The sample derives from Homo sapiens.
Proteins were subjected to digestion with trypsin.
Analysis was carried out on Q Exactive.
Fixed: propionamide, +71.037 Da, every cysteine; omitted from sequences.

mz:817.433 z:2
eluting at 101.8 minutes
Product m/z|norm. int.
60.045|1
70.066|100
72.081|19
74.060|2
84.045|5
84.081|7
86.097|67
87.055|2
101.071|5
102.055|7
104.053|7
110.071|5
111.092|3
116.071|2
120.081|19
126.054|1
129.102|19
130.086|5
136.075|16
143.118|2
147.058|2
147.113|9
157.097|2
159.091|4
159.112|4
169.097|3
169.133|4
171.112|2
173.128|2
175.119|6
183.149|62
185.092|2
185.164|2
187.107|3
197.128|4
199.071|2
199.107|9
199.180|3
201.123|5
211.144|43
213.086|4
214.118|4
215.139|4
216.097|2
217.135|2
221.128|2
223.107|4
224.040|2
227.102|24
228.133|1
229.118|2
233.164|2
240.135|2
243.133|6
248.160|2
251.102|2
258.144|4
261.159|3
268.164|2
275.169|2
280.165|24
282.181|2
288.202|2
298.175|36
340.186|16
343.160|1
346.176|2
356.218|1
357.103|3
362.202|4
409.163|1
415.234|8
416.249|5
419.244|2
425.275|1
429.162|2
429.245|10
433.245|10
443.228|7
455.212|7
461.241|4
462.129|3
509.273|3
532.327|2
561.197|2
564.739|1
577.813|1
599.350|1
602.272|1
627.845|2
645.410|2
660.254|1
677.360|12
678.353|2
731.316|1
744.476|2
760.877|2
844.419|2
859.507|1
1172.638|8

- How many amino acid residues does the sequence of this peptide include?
  14 residues long.

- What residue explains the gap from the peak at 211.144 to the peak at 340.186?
  Taking the difference yields 129.042, in agreement with glutamate (E), residue mass 129.043.

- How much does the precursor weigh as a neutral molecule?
  Subtract 1.00728 from the m/z and multiply the result by 2: 1632.851 Da.

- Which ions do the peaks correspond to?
  60.05 imm(S) | 70.07 imm(P) | 84.05 imm(E-H2O) | 84.08 imm(K-NH3) | 86.10 imm(L/I) | 101.07 imm(Q) | 102.06 imm(E) | 120.08 imm(F) | 129.10 y1-H2O | 130.09 y1-NH3 | 147.11 y1 | 169.10 int PA | 183.15 a2 | 199.11 int PE-CO | 201.12 int LD-CO | 211.14 b2 | 215.14 int EL-CO | 216.10 int SQ | 227.10 int PE | 229.12 int LD | 243.13 int EL | 258.14 y2-NH3 | 275.17 y2 | 282.18 int IPA | 340.19 b3 | 362.20 y3 | 455.21 int PELD | 509.27 y4 | 677.36 y6 | 760.88 y13++

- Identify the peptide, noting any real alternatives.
  IPELDFEIPAFSQK [high]